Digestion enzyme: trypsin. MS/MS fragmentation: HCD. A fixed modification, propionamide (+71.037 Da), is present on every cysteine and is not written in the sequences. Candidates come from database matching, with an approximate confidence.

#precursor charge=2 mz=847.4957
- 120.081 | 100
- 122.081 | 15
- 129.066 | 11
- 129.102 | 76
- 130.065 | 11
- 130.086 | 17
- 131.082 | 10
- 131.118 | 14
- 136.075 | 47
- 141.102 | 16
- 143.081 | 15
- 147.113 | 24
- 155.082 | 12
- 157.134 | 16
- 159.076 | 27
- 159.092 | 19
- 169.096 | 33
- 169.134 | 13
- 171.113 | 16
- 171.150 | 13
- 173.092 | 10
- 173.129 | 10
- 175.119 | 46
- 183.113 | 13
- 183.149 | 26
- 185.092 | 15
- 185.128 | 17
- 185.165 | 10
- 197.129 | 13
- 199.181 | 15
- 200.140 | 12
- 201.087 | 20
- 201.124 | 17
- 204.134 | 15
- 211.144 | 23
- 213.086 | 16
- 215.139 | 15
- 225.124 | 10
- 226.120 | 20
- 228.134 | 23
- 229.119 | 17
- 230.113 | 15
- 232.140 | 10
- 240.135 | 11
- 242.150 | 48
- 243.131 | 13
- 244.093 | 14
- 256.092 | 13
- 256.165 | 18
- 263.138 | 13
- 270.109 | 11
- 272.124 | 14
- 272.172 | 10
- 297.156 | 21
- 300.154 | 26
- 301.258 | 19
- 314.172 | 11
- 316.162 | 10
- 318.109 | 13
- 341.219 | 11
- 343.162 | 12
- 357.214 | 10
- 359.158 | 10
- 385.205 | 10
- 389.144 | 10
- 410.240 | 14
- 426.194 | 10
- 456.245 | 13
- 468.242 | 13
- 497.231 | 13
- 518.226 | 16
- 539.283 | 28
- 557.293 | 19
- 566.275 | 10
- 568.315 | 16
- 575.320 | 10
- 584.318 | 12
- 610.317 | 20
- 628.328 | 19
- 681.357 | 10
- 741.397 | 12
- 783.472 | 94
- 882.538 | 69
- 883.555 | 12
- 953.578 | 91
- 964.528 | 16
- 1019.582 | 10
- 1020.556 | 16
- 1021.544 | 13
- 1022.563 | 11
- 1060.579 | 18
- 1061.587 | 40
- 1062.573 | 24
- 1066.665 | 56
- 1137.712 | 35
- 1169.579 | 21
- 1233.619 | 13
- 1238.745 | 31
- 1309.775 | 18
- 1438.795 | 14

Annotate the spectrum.
mz,ion
175.119,y1 +R
783.472,y7
882.538,y8 +V
953.578,y9 +A
1066.665,y10 +L
1238.745,y12 +TA
1309.775,y13 +A
143.081,b2 +AA
256.165,b3 +I
385.205,b4 +E
456.245,b5 +A
557.293,b6 +T
628.328,b7 +A
539.283,b6-H2O
610.317,b7-H2O
357.214,a4
314.172,int AIE

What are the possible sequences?
AAIEATALAVPVALVER
Probability correct: 0.99